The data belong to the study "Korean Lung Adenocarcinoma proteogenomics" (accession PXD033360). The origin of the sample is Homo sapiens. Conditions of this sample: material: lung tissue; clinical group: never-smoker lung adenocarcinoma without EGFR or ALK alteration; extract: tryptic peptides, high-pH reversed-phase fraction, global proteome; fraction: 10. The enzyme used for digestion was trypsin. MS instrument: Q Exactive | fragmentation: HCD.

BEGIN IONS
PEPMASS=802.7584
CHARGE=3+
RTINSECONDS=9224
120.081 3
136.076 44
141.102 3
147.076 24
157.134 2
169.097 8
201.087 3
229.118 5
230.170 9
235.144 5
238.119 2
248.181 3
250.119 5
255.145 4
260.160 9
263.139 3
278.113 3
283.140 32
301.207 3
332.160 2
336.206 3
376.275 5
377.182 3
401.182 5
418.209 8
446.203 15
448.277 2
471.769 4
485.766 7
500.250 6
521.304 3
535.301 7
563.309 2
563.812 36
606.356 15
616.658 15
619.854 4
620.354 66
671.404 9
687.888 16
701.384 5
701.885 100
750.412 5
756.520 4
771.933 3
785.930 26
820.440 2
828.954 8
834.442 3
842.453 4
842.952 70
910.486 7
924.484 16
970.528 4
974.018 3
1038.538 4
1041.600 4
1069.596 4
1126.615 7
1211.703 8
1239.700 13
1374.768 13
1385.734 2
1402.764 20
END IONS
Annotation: 147.08 [y1 +Q]; 260.16 [y2 +I]; 671.40 [b4]; 336.21 [b4^2]; 970.53 [b7 +NGQ]; 485.77 [b7^2]; 1069.60 [b8 +V]; 535.30 [b8^2]; 1126.62 [b9 +G]; 563.81 [b9^2]; 1239.70 [b10 +L]; 620.35 [b10^2]; 1402.76 [b11 +Y]; 701.89 [b11^2]; 750.41 [b12^2 +P]; 785.93 [b13^2 +A]; 842.95 [b14^2 +N]; 924.48 [b15^2 +Y]; 974.02 [b16^2 +V]; 1038.54 [b17^2 +E]; 1385.73 [b11-NH3]; 834.44 [b14-NH3^2]; 1041.60 [a8]; 1211.70 [a10]; 1374.77 [a11]; 141.10 [int PA-CO]; 169.10 [int PA]; 201.09 [int EA]; 229.12 [int LD]; 235.14 [int YV-CO]; 250.12 [int NY-CO]; 263.14 [int YV]; 278.11 [int NY]; 283.14 [int PAN]; 332.16 [int YPA]; 377.18 [int NYV]; 446.20 [int YPAN]; 136.08 [immonium Y]; 230.17 [whole tag]
Sequences that fit:
- [TMT6plex]-GRLDNGQVGLYPANYVEAIQ (prob. 0.99)
Chemical formula: C104[13C]4H169N28[15N]O33 | Theoretical neutral mass: 2405.2542 Da | Cleavages seen: 14 of 19 | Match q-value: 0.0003 | From protein: Protein kinase C and casein kinase substrate in neurons protein 2 (PACSIN2, Q9UNF0) | Taxon: Homo sapiens